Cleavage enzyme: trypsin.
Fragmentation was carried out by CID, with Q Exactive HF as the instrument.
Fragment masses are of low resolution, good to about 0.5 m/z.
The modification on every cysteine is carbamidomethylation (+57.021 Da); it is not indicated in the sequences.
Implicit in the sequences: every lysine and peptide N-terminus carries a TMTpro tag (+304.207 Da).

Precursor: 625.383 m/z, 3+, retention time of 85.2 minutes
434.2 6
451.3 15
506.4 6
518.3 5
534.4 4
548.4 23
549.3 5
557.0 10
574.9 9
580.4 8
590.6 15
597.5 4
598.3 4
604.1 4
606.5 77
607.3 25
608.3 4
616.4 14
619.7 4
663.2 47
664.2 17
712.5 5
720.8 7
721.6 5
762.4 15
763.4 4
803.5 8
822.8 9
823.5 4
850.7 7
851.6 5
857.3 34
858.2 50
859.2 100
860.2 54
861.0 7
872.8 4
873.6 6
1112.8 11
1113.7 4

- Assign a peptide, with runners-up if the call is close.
  ENDVPLVVRPK, 99%

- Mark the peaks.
  451.3 (y1), 548.4 (y2), 803.5 (y4), 1112.8 (y7), 557.0 (y7^2+), 606.5 (y8^2+), 720.8 (y10^2+), 663.2 (b3), 762.4 (b4), 549.3 (y2 13C), 763.4 (b4 13C), 1113.7 (y7 13C)

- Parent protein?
  G-protein coupled receptor-associated sorting protein 1 (GPRASP1, Q5JY77), residues 29 to 39; it is shared, with other genes numbering 1.